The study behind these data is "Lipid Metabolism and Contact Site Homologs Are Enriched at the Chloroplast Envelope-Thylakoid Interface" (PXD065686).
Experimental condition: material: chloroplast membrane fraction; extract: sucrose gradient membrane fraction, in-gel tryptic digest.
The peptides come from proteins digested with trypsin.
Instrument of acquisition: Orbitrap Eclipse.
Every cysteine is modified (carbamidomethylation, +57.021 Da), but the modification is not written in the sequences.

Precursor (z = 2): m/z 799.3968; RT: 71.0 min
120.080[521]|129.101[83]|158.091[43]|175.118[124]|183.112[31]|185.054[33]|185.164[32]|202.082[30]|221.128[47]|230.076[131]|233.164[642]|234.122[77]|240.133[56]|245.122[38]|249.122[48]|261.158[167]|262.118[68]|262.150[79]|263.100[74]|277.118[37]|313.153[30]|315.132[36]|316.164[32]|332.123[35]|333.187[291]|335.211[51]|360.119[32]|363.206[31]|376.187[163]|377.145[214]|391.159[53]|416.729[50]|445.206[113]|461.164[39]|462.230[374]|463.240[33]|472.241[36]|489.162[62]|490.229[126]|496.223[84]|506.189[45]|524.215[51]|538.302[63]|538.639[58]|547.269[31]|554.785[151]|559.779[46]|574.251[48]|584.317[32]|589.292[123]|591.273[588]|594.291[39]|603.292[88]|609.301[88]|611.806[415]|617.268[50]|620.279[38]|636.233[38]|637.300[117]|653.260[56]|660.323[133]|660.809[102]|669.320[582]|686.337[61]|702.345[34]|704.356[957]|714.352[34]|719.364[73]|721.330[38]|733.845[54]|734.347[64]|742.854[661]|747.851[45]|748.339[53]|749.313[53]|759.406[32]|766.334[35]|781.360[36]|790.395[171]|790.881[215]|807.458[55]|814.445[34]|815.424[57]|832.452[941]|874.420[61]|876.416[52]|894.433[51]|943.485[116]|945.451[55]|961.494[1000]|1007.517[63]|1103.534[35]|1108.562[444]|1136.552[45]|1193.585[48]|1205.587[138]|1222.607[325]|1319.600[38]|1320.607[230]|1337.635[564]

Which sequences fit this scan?
1) LFDNFEKLEEASR, probability 0.99

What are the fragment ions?
961.494 (y8), 704.356 (y6), 832.452 (y7), 742.854 (y12^2+), 233.164 (a2), 591.273 (y5), 669.320 (y11^2+), 1337.635 (y11), 120.080 (imm F), 1108.562 (y9), 611.806 (y10^2+), 462.230 (y4), 1222.607 (y10), 333.187 (y3), 1320.607 (y11-NH3), 790.881 (precursor-NH3^2+), 377.145 (int FDN), 790.395 (precursor-H2O^2+), 261.158 (b2), 376.187 (b3), 554.785 (y9^2+), 1205.587 (y10-NH3), 230.076 (int DN), 490.229 (b4), 175.118 (y1), 637.300 (b5), 943.485 (y8-H2O), 445.206 (y4-NH3), 660.809 (y11-NH3^2+), 603.292 (y10-NH3^2+), 609.301 (a5), 262.150 (y2), 234.122 (int NF-CO), 263.100 (int FD), 262.118 (int NF), 734.347 (y12-NH3^2+), 1007.517 (b8), 815.424 (y7-NH3), 733.845 (y12-H2O^2+), 749.313 (b6-NH3), 391.159 (int NFE), 876.416 (b7-H2O), 524.215 (int FDNF), 894.433 (b7), 416.729 (y7^2+), 249.122 (int FE-CO), 574.251 (y5-NH3), 559.779 (b9-H2O^2+), 1136.552 (b9), 506.189 (int DNFE), 158.091 (y1-NH3), 245.122 (y2-NH3), 277.118 (int FE), 472.241 (y8-H2O^2+), 766.334 (b6), 814.445 (y7-H2O), 316.164 (y3-NH3), 202.082 (int DN-CO)